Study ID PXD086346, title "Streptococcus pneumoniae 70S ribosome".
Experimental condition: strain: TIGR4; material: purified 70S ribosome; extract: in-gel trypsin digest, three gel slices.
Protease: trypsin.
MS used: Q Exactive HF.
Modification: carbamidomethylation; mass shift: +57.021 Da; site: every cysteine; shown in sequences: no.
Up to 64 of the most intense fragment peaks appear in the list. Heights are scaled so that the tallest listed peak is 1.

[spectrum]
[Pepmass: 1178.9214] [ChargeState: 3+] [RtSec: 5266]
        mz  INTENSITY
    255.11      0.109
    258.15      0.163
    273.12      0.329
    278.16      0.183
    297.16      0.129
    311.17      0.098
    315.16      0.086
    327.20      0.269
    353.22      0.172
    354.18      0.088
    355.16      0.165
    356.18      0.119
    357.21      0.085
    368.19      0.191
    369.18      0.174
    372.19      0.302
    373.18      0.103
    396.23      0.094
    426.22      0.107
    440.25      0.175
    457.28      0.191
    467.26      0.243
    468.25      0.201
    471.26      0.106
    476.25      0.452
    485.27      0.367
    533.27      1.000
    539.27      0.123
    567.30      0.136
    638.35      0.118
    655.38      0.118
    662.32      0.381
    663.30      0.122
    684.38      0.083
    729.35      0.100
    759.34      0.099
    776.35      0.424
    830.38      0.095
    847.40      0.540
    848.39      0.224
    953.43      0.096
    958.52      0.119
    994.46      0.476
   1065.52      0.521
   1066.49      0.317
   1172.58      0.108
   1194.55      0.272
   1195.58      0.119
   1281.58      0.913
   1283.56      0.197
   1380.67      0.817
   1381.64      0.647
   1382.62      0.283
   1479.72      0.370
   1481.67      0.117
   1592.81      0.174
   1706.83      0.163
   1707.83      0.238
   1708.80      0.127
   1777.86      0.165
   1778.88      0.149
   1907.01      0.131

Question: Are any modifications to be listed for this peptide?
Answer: No, nothing to report.

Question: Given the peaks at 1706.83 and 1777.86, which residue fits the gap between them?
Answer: That is a gap of 71.03, so it matches alanine (A) (residue mass 71.04).

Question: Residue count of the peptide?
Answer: 34 residues in total.

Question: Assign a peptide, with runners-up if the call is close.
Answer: VLNSAVANAENNFGLDKANLVVSEAFANEGPTMK (confidence 0.99)

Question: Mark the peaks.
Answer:
255.11: int. NSA-H2O
258.15: int. SAV
273.12: int. NSA
278.16: y2
327.20: b3
357.21: int. LDK
396.23: b4-H2O
457.28: a5
467.26: b5-H2O
468.25: b5-NH3
476.25: y4
485.27: b5
533.27: y5
638.35: b7-NH3
655.38: b7
662.32: y6
759.34: y7-NH3
776.35: y7
830.38: y8-NH3
847.40: y8
994.46: y9
1065.52: y10
1194.55: y11
1281.58: y12
1380.67: y13
1479.72: y14
1592.81: y15
1706.83: y16
1707.83: y16 13C
1777.86: y17

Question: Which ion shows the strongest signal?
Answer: m/z 533.27 is identified as y5, representing the last 5 residues (GPTMK), charge 1+.

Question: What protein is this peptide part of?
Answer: Large ribosomal subunit protein uL22 (rplV, P61182), residues 54 to 87.